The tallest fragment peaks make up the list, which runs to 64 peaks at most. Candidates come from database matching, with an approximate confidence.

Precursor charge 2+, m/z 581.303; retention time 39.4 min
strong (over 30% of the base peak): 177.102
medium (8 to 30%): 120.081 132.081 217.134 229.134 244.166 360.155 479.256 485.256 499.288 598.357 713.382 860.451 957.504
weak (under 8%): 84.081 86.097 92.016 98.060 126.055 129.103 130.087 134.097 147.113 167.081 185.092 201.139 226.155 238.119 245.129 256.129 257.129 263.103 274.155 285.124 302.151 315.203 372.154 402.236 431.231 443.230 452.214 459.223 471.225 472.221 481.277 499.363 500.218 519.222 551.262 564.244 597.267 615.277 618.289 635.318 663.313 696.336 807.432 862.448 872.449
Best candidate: [+57.0215]-FPFDVPSAPK (high)
PTMs: carbamidomethylation on the N-terminus
Formula: C56H80N12O15
Intensity explained: 75%
Backbone bonds with an ion: 9 of 9
Neutral mass: 1160.591 Da
Order not shown by the fragments: none
Identified fragments: 177.102: a1, 499.288: y5, 244.166: y2, 957.504: y9, 860.451: y8, 713.382: y7, 360.155: int(PFD), 598.357: y6, 217.134: int(PF-CO), 479.256: y9++, 120.081: imm F, 129.103: y1-H2O, 226.155: y2-H2O, 459.223: int(PFDV), 274.155: a2, 84.081: imm K-NH3, 147.113: y1, 245.129: int(PF), 238.119: int(PSA-H2O), 315.203: y3, 564.244: b4, 663.313: b5, 256.129: int(PSA), 481.277: y5-H2O, 302.151: b2, 130.087: y1-NH3, 263.103: int(FD), 167.081: int(PS-H2O), 402.236: y4, 635.318: a5, 185.092: int(PS)

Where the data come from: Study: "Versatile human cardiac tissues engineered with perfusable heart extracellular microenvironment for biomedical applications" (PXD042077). Taxon: Sus scrofa domesticus. Decellularized porcine heart extracellular matrix (HEM) hydrogel, used as a scaffold for engineered human cardiac tissues, was profiled by bottom-up proteomics. The design tests reproducibility across production batches from one donor (A#1–A#3) and across different donor hearts (A, B, C). Conditions of this sample: material: decellularized heart extracellular matrix hydrogel. Protease for the digest: trypsin. Fragmentation by HCD; spectra measured on Q Exactive HF.